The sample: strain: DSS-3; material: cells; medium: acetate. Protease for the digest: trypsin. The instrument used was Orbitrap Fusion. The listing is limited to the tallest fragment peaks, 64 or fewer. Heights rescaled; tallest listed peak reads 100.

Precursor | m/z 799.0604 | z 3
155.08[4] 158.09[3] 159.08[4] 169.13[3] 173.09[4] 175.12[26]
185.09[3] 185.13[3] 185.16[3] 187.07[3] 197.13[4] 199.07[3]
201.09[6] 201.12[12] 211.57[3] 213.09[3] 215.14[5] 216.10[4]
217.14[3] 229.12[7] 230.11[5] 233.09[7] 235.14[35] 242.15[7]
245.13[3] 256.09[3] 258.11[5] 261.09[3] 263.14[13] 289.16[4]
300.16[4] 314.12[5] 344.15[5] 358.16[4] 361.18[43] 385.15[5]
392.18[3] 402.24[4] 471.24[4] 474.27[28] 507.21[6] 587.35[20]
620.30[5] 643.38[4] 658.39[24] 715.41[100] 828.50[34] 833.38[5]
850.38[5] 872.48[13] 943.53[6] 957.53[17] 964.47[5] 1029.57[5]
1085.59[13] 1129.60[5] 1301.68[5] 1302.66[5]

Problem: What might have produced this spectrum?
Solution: YVEDLTELMDTGAELGALLGER [99%]

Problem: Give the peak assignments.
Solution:
158.09,y1-NH3
159.08,internal TG
173.09,internal AE-CO
175.12,y1
185.13,internal AL
187.07,internal GE
197.13,internal LT-H2O
201.09,internal AE
201.12,internal VE-CO
215.14,internal LT
229.12,internal VE
230.11,internal TGA
235.14,a2
242.15,internal LGA
245.13,b2-H2O
258.11,internal GAE
263.14,b2
300.16,internal ELG
344.15,y3-NH3
358.16,internal EDL
361.18,y3
392.18,b3
474.27,y4
507.21,b4
587.35,y5
620.30,b5
658.39,y6
715.41,y7
828.50,y8
850.38,b7
957.53,y9
1085.59,y11
1301.68,y13

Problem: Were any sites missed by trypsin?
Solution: Zero missed sites.

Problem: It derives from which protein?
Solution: Peptide synthase (SPO0826, Q5LV76, Ruegeria pomeroyi), residues 43 to 64.